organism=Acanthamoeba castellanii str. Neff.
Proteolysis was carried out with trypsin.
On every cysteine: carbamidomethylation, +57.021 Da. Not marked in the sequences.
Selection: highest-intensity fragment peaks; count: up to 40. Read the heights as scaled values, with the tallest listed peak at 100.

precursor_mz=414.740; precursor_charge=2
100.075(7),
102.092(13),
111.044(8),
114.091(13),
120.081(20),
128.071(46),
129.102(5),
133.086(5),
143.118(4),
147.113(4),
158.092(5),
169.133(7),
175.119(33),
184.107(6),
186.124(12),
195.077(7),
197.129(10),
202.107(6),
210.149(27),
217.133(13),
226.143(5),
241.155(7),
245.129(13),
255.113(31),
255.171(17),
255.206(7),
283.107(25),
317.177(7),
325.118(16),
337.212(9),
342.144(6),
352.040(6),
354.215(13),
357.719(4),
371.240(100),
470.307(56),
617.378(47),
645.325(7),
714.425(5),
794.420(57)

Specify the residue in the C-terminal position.
Arginine (R)

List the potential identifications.
  NPFVPVR, 98%

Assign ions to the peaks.
120.081 Imm-F, 158.092 y1-17, 169.133 int VP-28, 175.119 y1, 184.107 a2, 195.077 b2-17, 197.129 int VP, 217.133 int PF-28, 245.129 int PF, 342.144 b3-17, 354.215 y3-17, 357.719 y6^2, 371.240 y3, 470.307 y4, 617.378 y5, 714.425 y6

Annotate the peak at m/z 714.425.
What appears at m/z 714.425 is y6, namely the last 6 residues (PFVPVR), charge 1+.